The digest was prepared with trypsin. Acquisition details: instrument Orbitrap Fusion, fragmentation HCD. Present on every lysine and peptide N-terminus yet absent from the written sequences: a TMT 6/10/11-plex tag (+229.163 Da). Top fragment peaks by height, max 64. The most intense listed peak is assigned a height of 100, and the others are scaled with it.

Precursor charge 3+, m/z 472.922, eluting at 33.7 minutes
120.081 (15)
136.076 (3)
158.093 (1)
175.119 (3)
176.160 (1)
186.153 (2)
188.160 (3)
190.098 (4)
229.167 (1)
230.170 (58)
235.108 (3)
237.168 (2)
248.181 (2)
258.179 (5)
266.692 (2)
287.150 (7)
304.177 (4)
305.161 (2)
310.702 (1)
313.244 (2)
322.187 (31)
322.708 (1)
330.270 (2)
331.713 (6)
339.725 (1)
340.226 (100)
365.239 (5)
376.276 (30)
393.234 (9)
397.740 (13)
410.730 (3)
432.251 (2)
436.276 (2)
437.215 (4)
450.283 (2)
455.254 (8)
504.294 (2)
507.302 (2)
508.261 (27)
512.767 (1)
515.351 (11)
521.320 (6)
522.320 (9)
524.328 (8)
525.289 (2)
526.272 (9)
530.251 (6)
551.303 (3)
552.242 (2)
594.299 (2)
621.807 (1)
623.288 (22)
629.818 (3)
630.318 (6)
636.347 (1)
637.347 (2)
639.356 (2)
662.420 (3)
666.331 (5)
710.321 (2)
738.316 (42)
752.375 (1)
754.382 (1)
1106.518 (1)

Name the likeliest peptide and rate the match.
1) YDDDFRK (prob. 0.99)

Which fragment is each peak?
120.08: imm. F
136.08: imm. Y
230.17: tag ion
258.18: y2-NH3²⁺
266.69: y2²⁺
304.18: internal FR
331.71: y3-NH3²⁺
340.23: y3²⁺
365.24: a1
376.28: y1
393.23: b1
397.74: y4²⁺
455.25: y5²⁺
508.26: b2
512.77: y6²⁺
515.35: y2-NH3
623.29: b3
662.42: y3-NH3
710.32: a4
738.32: b4

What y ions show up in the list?
y1, y2, y3, y4, y5 and y6.

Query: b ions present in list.
b1, b2, b3 and b4.

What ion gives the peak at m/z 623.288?
The signal at m/z 623.288 is annotated b3: the first 3 residues (YDD), charge 1+.